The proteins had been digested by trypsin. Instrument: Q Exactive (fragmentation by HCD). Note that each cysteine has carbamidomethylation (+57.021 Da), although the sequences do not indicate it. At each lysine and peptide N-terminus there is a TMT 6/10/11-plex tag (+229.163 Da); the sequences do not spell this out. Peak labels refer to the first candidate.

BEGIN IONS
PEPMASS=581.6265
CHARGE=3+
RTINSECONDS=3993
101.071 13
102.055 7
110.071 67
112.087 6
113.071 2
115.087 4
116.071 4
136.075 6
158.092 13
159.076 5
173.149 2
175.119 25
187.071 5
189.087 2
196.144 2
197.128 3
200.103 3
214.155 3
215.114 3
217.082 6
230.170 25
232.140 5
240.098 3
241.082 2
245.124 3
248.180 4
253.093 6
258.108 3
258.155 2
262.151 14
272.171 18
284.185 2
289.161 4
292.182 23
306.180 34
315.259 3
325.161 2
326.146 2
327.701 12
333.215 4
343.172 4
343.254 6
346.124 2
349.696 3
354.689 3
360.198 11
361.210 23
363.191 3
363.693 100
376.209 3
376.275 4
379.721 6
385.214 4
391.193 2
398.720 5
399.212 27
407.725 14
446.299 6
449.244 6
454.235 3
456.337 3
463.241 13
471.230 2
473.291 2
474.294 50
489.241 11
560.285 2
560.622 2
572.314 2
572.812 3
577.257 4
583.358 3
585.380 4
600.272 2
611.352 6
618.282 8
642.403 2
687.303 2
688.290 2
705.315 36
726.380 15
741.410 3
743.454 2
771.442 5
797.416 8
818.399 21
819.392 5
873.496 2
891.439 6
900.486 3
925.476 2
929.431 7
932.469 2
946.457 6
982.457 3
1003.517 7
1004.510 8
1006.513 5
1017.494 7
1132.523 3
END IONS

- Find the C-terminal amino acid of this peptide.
  That is arginine (R).

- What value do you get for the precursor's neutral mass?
  The calculation (m/z − 1.00728) × 3 returns 1741.858 Da.

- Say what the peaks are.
  101.07: Imm-Q, 102.06: Imm-E, 110.07: Imm-H, 112.09: Imm-R-NH3, 158.09: y1-NH3, 159.08: DA-CO internal, 175.12: y1, 187.07: DA internal, 189.09: SE-CO internal, 200.10: AQ internal, 215.11: y2-NH3, 217.08: SE internal, 230.17: cleaved tag, 232.14: y2, 240.10: EQ-H2O internal, 245.12: y4++, 253.09: HD internal, 258.11: EQ internal, 306.18: b3++, 333.22: a1, 343.17: y3-NH3, 346.12: SEE internal, 354.69: b4-H2O++, 360.20: y3, 361.21: b1, 363.69: b4++, 399.21: b5++, 446.30: a2, 454.24: b6-H2O++, 463.24: b6++, 471.23: y4-H2O, 474.29: b2, 489.24: y4, 583.36: a3, 600.27: y5-H2O, 611.35: b3, 618.28: y5, 687.30: y6-H2O, 688.29: y6-NH3, 705.32: y6, 726.38: b4, 797.42: b5, 818.40: y7, 925.48: b6, 929.43: y8-NH3, 946.46: y8, 1017.49: y9, 1132.52: y10

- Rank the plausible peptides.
  #1 MLHDAQLSEEQGR (prob. 99%)